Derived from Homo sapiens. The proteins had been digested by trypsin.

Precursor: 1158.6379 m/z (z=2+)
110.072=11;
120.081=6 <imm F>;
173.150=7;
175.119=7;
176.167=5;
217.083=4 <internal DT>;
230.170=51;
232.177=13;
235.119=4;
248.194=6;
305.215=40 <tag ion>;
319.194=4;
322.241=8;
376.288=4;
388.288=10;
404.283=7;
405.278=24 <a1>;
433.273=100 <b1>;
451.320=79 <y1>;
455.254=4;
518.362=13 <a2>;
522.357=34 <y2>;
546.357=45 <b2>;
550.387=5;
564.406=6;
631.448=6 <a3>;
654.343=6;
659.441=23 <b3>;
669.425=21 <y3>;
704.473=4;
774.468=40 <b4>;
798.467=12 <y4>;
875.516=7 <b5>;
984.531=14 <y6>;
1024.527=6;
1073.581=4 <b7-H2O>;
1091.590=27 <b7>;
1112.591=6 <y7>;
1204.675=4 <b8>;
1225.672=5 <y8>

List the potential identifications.
[TMTpro]-QLLDTTDIQGEEFAK[TMTpro]
Match confidence: 99%

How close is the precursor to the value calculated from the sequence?
Taking 1158.6326 as the calculated m/z, the error equals +4.6 ppm.

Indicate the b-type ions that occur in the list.
b1, b2, b3, b4, b5, b7 and b8.